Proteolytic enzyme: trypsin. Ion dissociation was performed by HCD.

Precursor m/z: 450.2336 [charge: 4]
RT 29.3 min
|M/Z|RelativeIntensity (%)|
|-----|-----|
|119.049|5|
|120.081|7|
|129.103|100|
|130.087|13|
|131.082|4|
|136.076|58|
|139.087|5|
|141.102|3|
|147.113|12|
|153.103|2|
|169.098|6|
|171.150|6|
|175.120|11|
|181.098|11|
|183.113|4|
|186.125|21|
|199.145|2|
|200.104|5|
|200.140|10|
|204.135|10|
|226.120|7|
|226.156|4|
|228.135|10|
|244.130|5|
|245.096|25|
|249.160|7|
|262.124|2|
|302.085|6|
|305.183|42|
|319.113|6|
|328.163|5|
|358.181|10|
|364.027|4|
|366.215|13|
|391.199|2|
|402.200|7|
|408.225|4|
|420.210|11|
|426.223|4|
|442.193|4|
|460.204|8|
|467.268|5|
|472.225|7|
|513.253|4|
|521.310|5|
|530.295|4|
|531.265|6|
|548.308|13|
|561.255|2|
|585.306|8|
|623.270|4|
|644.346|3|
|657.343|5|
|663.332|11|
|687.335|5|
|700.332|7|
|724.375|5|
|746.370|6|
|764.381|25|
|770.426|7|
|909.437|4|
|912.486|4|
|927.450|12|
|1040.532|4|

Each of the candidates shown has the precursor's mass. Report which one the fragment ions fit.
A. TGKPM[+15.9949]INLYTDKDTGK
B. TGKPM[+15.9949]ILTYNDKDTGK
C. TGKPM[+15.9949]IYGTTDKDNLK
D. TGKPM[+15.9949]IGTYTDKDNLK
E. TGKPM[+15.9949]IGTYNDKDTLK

Answer A: TGKPM[+15.9949]INLYTDKDTGK. Matches among the b and y ions: 11 for A, 8 for B, 3 for C, 3 for D and 3 for E.

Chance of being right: 99%
Interpreted peaks: 147.113 y1+; 204.135 y2+; 305.183 y3+; 420.210 y4+; 548.308 y5+; 663.332 y6+; 764.381 y7+; 927.450 y8+; 1040.532 y9+; 531.265 b5+; 644.346 b6+; 129.103 y1-H2O+; 130.087 y1-NH3+; 186.125 y2-H2O+; 402.200 y4-H2O+; 530.295 y5-H2O+; 746.370 y7-H2O+; 909.437 y8-H2O+; 366.215 b4-H2O+; 513.253 b5-H2O+; 131.082 a2+; 200.140 IN-CO internal; 226.156 KP internal; 228.135 IN internal; 244.130 DK internal; 245.096 PM[+15.9949] internal; 358.181 PM[+15.9949]I internal; 391.199 NLY internal; 460.204 TDKD internal; 472.225 PM[+15.9949]IN internal; 585.306 PM[+15.9949]INL internal; 136.076 Y immonium